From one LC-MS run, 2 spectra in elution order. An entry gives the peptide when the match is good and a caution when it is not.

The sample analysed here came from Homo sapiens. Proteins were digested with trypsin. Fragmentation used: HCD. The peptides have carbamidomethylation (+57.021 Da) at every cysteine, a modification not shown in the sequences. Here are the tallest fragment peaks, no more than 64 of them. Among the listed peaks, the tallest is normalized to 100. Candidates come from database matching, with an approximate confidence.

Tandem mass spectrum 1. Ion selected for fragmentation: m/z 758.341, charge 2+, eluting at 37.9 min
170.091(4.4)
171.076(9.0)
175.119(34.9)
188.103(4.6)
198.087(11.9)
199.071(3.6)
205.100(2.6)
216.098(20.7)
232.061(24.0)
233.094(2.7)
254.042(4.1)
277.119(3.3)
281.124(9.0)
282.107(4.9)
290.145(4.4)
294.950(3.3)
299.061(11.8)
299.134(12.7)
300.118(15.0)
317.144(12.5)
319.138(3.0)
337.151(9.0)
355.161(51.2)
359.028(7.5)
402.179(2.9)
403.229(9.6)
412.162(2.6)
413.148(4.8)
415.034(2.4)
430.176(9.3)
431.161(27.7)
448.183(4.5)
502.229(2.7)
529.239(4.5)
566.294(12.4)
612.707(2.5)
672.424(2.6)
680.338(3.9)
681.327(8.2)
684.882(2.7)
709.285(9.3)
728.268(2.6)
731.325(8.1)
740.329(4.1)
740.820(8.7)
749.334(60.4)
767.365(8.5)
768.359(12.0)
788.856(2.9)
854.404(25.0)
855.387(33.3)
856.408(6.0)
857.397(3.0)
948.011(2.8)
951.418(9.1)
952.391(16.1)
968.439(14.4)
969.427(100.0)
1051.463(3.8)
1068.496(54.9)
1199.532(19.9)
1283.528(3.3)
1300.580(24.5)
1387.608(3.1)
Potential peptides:
* QSTMVNSSN[Deamidated]YLDR [65%]
* QSTMVN[Deamidated]SSNYLDR [35%]
Fragment matches under the best match:
| m/z | ion |
|---|---|
| 175.119 | y1 |
| 188.103 | a2 |
| 198.087 | b2-H2O |
| 199.071 | b2-NH3 |
| 205.100 | internal TM-CO |
| 216.098 | b2 |
| 233.094 | internal TM |
| 290.145 | y2 |
| 299.134 | b3-H2O |
| 300.118 | b3-NH3 |
| 317.144 | b3 |
| 403.229 | y3 |
| 430.176 | b4-H2O |
| 431.161 | b4-NH3 |
| 448.183 | b4 |
| 529.239 | b5-H2O |
| 566.294 | y4 |
| 681.327 | y5 |
| 749.334 | prec-H2O²⁺ |
| 768.359 | y6 |
| 855.387 | y7 |
| 951.418 | y8-H2O |
| 952.391 | y8-NH3 |
| 969.427 | y8 |
| 1051.463 | y9-NH3 |
| 1068.496 | y9 |
| 1199.532 | y10 |
| 1300.580 | y11 |
| 1387.608 | y12 |

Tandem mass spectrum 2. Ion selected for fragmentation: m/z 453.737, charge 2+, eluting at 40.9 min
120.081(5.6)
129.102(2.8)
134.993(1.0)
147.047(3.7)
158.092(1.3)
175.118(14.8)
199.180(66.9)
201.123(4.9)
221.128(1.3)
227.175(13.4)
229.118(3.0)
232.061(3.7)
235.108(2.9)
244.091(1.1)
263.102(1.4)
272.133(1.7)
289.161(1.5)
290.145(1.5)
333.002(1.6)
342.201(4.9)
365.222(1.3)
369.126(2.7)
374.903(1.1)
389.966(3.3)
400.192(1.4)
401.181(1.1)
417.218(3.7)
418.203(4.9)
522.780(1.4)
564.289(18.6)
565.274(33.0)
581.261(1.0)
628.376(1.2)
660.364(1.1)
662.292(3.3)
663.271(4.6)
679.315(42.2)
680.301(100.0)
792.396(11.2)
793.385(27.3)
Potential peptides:
* LLDFQ[Deamidated]NR [60%]
* LLDFQN[Deamidated]R [35%]
Fragment matches under the best match:
| m/z | ion |
|---|---|
| 120.081 | F immonium |
| 158.092 | y1-NH3 |
| 175.118 | y1 |
| 199.180 | a2 |
| 201.123 | internal LD-CO |
| 227.175 | b2 |
| 229.118 | internal LD |
| 235.108 | internal DF-CO |
| 244.091 | internal Q[Deamidated]N |
| 263.102 | internal DF |
| 272.133 | y2-NH3 |
| 289.161 | y2 |
| 342.201 | b3 |
| 400.192 | y3-H2O |
| 401.181 | y3-NH3 |
| 418.203 | y3 |
| 565.274 | y4 |
| 662.292 | y5-H2O |
| 663.271 | y5-NH3 |
| 680.301 | y5 |
| 793.385 | y6 |